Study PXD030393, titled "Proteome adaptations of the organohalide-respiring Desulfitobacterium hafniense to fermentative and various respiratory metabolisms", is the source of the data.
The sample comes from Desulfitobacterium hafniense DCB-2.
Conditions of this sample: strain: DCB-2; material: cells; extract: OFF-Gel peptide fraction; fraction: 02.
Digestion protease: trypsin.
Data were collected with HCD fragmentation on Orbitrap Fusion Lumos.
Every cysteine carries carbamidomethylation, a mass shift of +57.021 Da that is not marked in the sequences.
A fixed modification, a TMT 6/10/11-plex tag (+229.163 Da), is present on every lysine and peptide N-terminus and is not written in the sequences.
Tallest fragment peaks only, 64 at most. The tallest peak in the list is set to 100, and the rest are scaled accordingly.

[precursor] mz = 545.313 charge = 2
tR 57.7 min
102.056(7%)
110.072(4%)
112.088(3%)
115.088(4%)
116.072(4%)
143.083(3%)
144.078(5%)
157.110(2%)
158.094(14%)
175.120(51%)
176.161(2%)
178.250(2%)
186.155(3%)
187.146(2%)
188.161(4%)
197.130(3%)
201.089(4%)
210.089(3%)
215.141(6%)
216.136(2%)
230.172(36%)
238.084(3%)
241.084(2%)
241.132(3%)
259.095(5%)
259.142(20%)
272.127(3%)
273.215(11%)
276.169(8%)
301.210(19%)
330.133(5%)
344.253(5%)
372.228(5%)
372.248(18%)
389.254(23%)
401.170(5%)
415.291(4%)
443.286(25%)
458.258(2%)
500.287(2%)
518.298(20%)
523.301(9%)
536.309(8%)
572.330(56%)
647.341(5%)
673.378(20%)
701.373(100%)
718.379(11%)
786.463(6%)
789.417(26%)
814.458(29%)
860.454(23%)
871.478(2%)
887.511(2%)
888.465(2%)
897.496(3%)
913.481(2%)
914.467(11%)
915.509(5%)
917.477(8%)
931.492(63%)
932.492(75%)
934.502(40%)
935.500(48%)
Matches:
- AAAEELTR	99%
Elemental formula: C43[13C]4H81N12[15N]O16; Share of listed intensity explained: 65%; Backbone bonds with an ion: 7 of 7; Precursor neutral mass: 1088.611 Da; Residues whose order the peaks leave open: none
Fragment ions: {"E immonium": 102.056, "R-NH3 immonium": 112.088, "internal-AA-CO": 115.088, "internal-AA": 143.083, "y1-H2O": 157.110, "y1-NH3": 158.094, "y1": 175.120, "internal-LT-CO": 187.146, "internal-LT-H2O": 197.130, "internal-AE": 201.089, "internal-LT": 215.141, "intact tag": 230.172, "internal-EE-H2O": 241.084, "internal-EE": 259.095, "y2-NH3": 259.142, "internal-AAE": 272.127, "a1": 273.215, "y2": 276.169, "b1": 301.210, "internal-AEE": 330.133, "a2": 344.253, "y3-NH3": 372.228, "b2": 372.248, "y3": 389.254, "internal-AAEE": 401.170, "a3": 415.291, "b3": 443.286, "y4-H2O": 500.287, "y4": 518.298, "prec-H2O 2+": 536.309, "b4": 572.330, "y5": 647.341, "a5": 673.378, "b5": 701.373, "y6": 718.379, "a6": 786.463, "y7": 789.417, "b6": 814.458, "a7": 887.511, "b7-H2O": 897.496, "b7": 915.509}